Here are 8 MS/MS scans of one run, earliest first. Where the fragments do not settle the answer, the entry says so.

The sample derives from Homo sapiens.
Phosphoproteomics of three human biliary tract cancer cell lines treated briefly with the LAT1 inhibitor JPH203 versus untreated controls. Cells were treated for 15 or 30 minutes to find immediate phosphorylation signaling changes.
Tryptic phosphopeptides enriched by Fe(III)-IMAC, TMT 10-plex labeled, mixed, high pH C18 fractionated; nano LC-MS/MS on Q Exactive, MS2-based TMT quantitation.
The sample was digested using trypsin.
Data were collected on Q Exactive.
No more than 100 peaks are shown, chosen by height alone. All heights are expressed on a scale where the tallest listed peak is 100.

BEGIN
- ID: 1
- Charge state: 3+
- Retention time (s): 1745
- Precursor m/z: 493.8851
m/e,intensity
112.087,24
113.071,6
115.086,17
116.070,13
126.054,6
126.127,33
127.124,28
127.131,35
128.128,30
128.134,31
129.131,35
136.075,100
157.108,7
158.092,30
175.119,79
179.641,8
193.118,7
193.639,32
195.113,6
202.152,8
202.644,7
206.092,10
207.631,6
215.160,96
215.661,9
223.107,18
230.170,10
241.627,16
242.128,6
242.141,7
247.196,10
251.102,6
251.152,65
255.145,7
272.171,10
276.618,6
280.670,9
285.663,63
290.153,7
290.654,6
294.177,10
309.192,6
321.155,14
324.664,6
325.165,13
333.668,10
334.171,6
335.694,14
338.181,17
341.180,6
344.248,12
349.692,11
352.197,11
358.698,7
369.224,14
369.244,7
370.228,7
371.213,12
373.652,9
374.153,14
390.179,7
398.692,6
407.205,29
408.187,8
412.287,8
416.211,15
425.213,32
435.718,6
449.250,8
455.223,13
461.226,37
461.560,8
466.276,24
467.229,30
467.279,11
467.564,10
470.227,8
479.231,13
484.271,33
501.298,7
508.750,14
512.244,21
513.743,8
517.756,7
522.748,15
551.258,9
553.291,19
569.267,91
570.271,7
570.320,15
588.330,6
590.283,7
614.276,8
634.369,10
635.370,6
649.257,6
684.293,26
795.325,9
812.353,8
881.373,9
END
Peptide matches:
1. [+229.1629]-RDS[+79.9663]QDGSSYR (0.99)
Modifications: a TMT 6/10/11-plex tag on the N-terminus and phosphorylation on S3
Intensity explained: 61%
Bond coverage: 9 of 9
Protein: LIM and SH3 domain protein 1 (LASP1, Q14847)
Marked peaks: R-NH3 immonium (112.087) | reporter (126.127) | reporter (127.124) | reporter (127.131) | reporter (128.128) | reporter (128.134) | reporter (129.131) | Y immonium (136.075) | y1-H2O (157.108) | y1-NH3 (158.092) | y1 (175.119) | b1++ (193.639) | int. SY-CO (223.107) | cleaved tag (230.170) | int. SY (251.102) | b2++ (251.152) | b3-H3PO4++ (285.663) | y2-NH3 (321.155) | y2 (338.181) | b4-H3PO4++ (349.692) | y3-H2O (407.205) | y3-NH3 (408.187) | y3 (425.213) | b6-H3PO4++ (435.718) | precursor-H3PO4+++ (461.226) | precursor-H3PO4+++ 13C (461.560) | b7-H3PO4++ (479.231) | b2-NH3 (484.271) | b2 (501.298) | y4 (512.244) | b8-H3PO4++ (522.748) | y5-H2O (551.258) | y5 (569.267) | y5 13C (570.271) | b3-H3PO4 (570.320) | y6 (684.293) | y7-NH3 (795.325) | y7 (812.353) | y8-H3PO4 (881.373)

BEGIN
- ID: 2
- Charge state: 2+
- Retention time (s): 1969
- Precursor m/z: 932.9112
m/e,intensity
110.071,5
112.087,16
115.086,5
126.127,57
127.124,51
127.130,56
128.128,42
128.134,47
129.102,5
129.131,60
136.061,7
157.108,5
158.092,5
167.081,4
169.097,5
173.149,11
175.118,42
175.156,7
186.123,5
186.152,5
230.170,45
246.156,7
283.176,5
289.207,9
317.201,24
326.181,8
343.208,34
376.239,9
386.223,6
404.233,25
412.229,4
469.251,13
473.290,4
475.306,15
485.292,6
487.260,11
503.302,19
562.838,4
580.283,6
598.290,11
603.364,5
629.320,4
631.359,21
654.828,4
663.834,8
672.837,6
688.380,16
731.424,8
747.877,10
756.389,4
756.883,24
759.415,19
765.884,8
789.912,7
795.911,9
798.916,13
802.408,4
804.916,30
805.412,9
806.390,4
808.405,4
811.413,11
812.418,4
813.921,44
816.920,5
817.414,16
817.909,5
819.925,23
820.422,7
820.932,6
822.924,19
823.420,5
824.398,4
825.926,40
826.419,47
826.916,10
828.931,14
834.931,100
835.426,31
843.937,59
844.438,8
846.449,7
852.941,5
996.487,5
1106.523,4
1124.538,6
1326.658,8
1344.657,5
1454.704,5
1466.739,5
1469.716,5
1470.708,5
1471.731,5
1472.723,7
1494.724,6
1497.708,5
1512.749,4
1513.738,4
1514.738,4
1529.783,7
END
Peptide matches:
1. [+229.1629]-SSVQGASS[+79.9663]REGS[+79.9663]PAR (0.90)
2. [+229.1629]-SSVQGAS[+79.9663]SREGS[+79.9663]PAR (0.05)
Too few site-determining ions to place the modification firmly.
Modifications: a TMT 6/10/11-plex tag on the N-terminus, phosphorylation on S8 and phosphorylation on S12
Intensity explained: 47%
Bond coverage: 10 of 14
Protein: BAG family molecular chaperone regulator 3 (BAG3, O95817)
Marked peaks for the leading candidate: R-NH3 immonium (112.087) | reporter (126.127) | reporter (127.124) | reporter (127.130) | reporter (128.128) | reporter (128.134) | reporter (129.131) | y1-H2O (157.108) | y1-NH3 (158.092) | y1 (175.118) | cleaved tag (230.170) | y2 (246.156) | a1 (289.207) | b1 (317.201) | y3-NH3 (326.181) | y3 (343.208) | a2 (376.239) | b2-H2O (386.223) | b2 (404.233) | y4-H3PO4 (412.229) | y5-H3PO4 (469.251) | a3 (475.306) | b3-H2O (485.292) | b3 (503.302) | y6-H3PO4 (598.290) | a4 (603.364) | b11-H3PO4++ (629.320) | b4 (631.359) | b5 (688.380) | a6 (731.424) | b6 (759.415) | b7 (846.449)

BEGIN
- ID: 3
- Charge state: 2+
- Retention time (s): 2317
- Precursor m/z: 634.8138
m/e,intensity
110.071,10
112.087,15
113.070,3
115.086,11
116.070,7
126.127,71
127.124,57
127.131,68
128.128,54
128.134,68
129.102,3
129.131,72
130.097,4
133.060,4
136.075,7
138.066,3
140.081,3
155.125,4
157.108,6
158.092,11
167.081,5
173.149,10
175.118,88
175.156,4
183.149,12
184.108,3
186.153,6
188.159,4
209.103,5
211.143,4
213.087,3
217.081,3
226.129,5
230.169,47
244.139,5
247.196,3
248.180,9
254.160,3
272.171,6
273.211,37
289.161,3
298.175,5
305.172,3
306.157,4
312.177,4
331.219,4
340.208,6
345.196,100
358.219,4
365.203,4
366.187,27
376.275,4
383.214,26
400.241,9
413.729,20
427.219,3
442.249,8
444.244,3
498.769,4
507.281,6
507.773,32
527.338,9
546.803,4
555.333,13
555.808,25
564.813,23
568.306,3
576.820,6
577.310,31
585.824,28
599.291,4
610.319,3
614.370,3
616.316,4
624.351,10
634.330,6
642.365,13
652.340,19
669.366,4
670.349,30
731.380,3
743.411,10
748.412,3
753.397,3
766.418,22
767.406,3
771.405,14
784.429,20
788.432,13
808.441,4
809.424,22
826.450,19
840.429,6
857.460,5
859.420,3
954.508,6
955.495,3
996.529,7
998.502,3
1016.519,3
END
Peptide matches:
1. [+229.1629]-DPISES[+79.9663]RR (0.99)
Modifications: a TMT 6/10/11-plex tag on the N-terminus and phosphorylation on S6
Intensity explained: 60%
Bond coverage: 7 of 7
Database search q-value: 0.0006
Protein: Frizzled-6 (FZD6, O60353)
Marked peaks: R-NH3 immonium (112.087) | reporter (126.127) | reporter (127.124) | reporter (127.131) | reporter (128.128) | reporter (128.134) | reporter (129.131) | y1-H2O (157.108) | y1-NH3 (158.092) | y1 (175.118) | cleaved tag (230.169) | int. PIS (298.175) | y2 (331.219) | b1 (345.196) | y6-H3PO4++ (365.203) | y3-H3PO4 (400.241) | y7-H3PO4++ (413.729) | int. PISE (427.219) | b2 (442.249) | b7-H3PO4++ (498.769) | a3 (527.338) | b3 (555.333) | precursor-H3PO4++ (585.824) | a4 (614.370) | y5-H3PO4 (616.316) | b4-H2O (624.351) | b4 (642.365) | a5 (743.411) | b5-H2O (753.397) | b5 (771.405) | y7-H3PO4 (826.450) | b6-H3PO4 (840.429) | b7-H3PO4 (996.529)

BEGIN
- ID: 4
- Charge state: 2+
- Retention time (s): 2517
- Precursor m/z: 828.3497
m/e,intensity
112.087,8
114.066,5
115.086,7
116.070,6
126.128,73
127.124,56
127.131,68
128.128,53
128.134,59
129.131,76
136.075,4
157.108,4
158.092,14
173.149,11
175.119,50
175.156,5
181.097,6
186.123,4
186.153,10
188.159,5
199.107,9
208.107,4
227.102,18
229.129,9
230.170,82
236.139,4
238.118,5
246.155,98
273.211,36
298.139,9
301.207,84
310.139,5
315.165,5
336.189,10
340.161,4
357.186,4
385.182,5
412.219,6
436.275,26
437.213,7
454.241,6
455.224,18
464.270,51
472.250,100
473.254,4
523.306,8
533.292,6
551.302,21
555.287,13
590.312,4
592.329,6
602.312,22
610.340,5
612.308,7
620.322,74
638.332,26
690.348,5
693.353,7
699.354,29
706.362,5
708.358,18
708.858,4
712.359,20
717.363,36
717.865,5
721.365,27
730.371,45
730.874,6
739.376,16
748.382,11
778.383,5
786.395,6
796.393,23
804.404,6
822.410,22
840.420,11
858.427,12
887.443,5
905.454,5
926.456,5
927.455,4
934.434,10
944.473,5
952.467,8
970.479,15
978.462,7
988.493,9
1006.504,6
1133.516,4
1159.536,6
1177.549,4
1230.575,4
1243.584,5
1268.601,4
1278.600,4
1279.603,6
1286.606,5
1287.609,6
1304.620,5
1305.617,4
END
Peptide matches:
1. [+229.1629]-AYSS[+79.9663]PSTT[+79.9663]PEAR (0.75)
2. [+229.1629]-AYSSPS[+79.9663]TT[+79.9663]PEAR (0.10)
3. [+229.1629]-AYSSPST[+79.9663]T[+79.9663]PEAR (0.10)
Too few site-determining ions to place the modification firmly.
Protein: Protein Smaug homolog 1 (SAMD4A, Q9UPU9)
Marked peaks for the leading candidate: R-NH3 immonium (112.087) | reporter (126.128) | reporter (127.124) | reporter (127.131) | reporter (128.128) | reporter (128.134) | reporter (129.131) | Y immonium (136.075) | y1-H2O (157.108) | y1-NH3 (158.092) | y1 (175.119) | int. PE-CO (199.107) | int. PE (227.102) | y2-NH3 (229.129) | cleaved tag (230.170) | y2 (246.155) | a1 (273.211) | int. PEA (298.139) | b1 (301.207) | y3-H2O (357.186) | a2 (436.275) | y4-H2O (454.241) | y4-NH3 (455.224) | b2 (464.270) | y4 (472.250) | y4 13C (473.254) | a3 (523.306) | b3-H2O (533.292) | b3 (551.302) | y5-H3PO4 (555.287) | b4-H3PO4 (620.322) | b6-H3PO4 (804.404) | y8-H3PO4 (840.420) | b7-H3PO4 (905.454)

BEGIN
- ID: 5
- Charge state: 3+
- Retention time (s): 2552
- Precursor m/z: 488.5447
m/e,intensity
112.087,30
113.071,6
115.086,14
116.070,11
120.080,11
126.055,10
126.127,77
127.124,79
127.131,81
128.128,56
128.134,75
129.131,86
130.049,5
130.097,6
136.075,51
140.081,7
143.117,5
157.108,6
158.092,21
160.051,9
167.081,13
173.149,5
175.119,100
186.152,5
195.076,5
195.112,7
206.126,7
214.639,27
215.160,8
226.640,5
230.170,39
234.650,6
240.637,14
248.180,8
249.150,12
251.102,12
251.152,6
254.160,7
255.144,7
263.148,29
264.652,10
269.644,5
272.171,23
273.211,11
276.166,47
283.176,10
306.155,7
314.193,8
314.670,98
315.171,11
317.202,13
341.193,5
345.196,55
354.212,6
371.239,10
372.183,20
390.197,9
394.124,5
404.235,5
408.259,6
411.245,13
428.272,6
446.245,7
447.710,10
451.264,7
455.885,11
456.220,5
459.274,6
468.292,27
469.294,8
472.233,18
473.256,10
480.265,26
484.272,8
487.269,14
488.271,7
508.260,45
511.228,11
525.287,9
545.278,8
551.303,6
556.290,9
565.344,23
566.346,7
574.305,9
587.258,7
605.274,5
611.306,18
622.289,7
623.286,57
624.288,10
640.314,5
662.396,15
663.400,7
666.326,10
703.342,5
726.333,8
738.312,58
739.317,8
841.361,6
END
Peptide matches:
1. [+229.1629]-DYDDMS[+79.9663]PRR (0.99)
Modifications: a TMT 6/10/11-plex tag on the N-terminus and phosphorylation on S6
Intensity explained: 65%
Bond coverage: 6 of 8
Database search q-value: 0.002
Protein: Heterogeneous nuclear ribonucleoprotein K (HNRNPK, P61978)
Marked peaks: R-NH3 immonium (112.087) | reporter (126.127) | reporter (127.124) | reporter (127.131) | reporter (128.128) | reporter (128.134) | reporter (129.131) | Y immonium (136.075) | y1-H2O (157.108) | y1-NH3 (158.092) | y1 (175.119) | y3-NH3++ (206.126) | y3++ (214.639) | cleaved tag (230.170) | y4-H3PO4++ (249.150) | int. PR (254.160) | y2-NH3 (314.193) | y5-H3PO4++ (314.670) | y5-H3PO4++ 13C (315.171) | a1 (317.202) | b1 (345.196) | y6-H3PO4++ (372.183) | int. YDD (394.124) | y3-NH3 (411.245) | y3 (428.272) | precursor-H3PO4+++ (455.885) | precursor-H3PO4+++ 13C (456.220) | a2 (480.265) | b2 (508.260) | y8-H3PO4++ (511.228) | b3-H2O (605.274) | b3 (623.286) | b3 13C (624.288) | b4 (738.312) | b4 13C (739.317)

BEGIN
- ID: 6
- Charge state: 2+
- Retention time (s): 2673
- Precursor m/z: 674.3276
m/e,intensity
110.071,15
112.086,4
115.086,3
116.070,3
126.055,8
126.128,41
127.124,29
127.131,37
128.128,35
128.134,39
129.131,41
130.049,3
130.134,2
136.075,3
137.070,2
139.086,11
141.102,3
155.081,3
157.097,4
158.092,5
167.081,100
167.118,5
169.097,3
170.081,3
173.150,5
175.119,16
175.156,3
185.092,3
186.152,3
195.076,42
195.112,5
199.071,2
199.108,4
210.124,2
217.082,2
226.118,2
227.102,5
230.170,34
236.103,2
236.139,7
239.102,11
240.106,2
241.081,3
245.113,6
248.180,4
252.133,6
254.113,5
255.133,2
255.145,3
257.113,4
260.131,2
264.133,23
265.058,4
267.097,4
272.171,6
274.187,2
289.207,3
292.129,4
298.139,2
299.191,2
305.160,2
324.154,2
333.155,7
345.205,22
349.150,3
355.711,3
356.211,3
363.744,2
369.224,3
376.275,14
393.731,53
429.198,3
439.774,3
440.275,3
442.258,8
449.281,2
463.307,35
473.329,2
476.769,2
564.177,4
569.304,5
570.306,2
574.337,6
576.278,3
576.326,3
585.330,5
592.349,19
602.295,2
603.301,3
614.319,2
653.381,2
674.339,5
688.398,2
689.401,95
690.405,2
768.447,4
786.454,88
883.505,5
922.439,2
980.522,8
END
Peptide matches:
1. [+42.0106]-ASPS[+79.9663]PPPESK[+229.1629] (0.90)
Modifications: acetylation on the N-terminus, phosphorylation on S4 and a TMT 6/10/11-plex tag on K10
Intensity explained: 55%
Bond coverage: 7 of 9
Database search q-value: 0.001
Protein: Zinc finger protein 189 (ZNF189, O75820)
Marked peaks: reporter (126.128) | reporter (127.124) | reporter (127.131) | reporter (128.128) | reporter (128.134) | reporter (129.131) | reporter (130.134) | cleaved tag (230.170) | b3 (298.139) | int. PPE (324.154) | y1 (376.275) | y5++ (393.731) | y6++ (442.258) | y2 (463.307) | y7-H3PO4++ (476.769) | y3-H2O (574.337) | y3 (592.349) | y4 (689.401) | y4 13C (690.405) | y5-H2O (768.447) | y5 (786.454) | y6 (883.505)

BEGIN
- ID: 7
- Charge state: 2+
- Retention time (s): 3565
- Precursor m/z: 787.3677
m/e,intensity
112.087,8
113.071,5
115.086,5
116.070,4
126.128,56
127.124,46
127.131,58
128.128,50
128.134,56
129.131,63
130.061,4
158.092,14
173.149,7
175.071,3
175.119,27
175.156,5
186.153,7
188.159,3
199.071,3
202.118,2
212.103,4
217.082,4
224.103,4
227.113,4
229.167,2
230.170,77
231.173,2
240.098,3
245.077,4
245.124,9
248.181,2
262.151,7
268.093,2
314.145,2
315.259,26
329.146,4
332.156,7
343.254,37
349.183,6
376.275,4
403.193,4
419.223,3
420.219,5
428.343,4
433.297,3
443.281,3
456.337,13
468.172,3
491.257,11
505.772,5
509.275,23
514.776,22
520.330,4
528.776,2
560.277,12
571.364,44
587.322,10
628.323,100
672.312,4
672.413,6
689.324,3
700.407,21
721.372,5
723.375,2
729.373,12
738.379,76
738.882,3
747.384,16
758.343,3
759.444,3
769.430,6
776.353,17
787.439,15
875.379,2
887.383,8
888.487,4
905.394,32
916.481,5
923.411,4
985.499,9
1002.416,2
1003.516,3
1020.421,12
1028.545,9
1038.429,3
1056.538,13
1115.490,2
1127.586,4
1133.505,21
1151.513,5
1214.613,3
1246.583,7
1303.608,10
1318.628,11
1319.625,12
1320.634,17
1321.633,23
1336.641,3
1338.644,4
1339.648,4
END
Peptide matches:
1. [+229.1629]-LLDESES[+79.9663]AASSR (0.95)
Modifications: a TMT 6/10/11-plex tag on the N-terminus and phosphorylation on S7
Intensity explained: 67%
Bond coverage: 10 of 11
Protein: Mesoderm induction early response protein 1 (MIER1, Q8N108)
Marked peaks: R-NH3 immonium (112.087) | reporter (126.128) | reporter (127.124) | reporter (127.131) | reporter (128.128) | reporter (128.134) | reporter (129.131) | y1-NH3 (158.092) | int. SS (175.071) | y1 (175.119) | int. ES-H2O (199.071) | int. ES (217.082) | cleaved tag (230.170) | cleaved tag 13C (231.173) | int. DE (245.077) | y2-NH3 (245.124) | y2 (262.151) | a1 (315.259) | y3-NH3 (332.156) | b1 (343.254) | y3 (349.183) | y4-NH3 (403.193) | y4 (420.219) | a2 (428.343) | b2 (456.337) | y5 (491.257) | y6-H3PO4 (560.277) | b3 (571.364) | a4 (672.413) | y7-H3PO4 (689.324) | b4 (700.407) | precursor-H3PO4++ (738.379) | precursor-H3PO4++ 13C (738.882) | b5-H2O (769.430) | y8-H3PO4 (776.353) | a6 (888.487) | y9-H3PO4 (905.394) | b6 (916.481) | b7-H3PO4 (985.499) | y10-H3PO4 (1020.421) | b8-H3PO4 (1056.538) | b9-H3PO4 (1127.586) | y11-H3PO4 (1133.505) | b10-H3PO4 (1214.613)

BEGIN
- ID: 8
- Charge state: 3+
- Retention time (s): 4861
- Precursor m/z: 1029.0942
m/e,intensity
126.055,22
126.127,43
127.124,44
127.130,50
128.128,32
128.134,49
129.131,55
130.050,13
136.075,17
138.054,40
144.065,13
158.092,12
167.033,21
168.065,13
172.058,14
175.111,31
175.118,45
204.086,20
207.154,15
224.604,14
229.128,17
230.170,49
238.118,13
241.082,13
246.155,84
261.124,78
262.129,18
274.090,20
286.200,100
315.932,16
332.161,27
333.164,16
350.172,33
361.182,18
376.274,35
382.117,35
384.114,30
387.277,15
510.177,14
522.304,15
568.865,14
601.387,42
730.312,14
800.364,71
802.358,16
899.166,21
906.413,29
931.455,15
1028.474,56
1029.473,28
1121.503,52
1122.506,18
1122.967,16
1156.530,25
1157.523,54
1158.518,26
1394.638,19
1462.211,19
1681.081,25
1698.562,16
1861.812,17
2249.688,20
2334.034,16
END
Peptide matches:
1. [+229.1629]-YYEDLDEVS[+79.9663]S[+79.9663]TSSVSQSLESEDAR (0.35)
2. [+229.1629]-YYEDLDEVS[+79.9663]ST[+79.9663]SSVSQSLESEDAR (0.25)
3. [+229.1629]-YYEDLDEVSS[+79.9663]T[+79.9663]SSVSQSLESEDAR (0.20)
Too few site-determining ions to place the modification firmly.
Marked peaks for the leading candidate: reporter (126.127) | reporter (127.124) | reporter (127.130) | reporter (128.128) | reporter (128.134) | reporter (129.131) | Y immonium (136.075) | y1-NH3 (158.092) | y1 (175.118) | y2-NH3 (229.128) | cleaved tag (230.170) | y2 (246.155) | y3 (361.182) | b4 (800.364) | y7-NH3 (802.358) | y8 (906.413) | y10 (1121.503) | y10 13C (1122.506) | b7 (1157.523) | b7 13C (1158.518) | y13 (1394.638)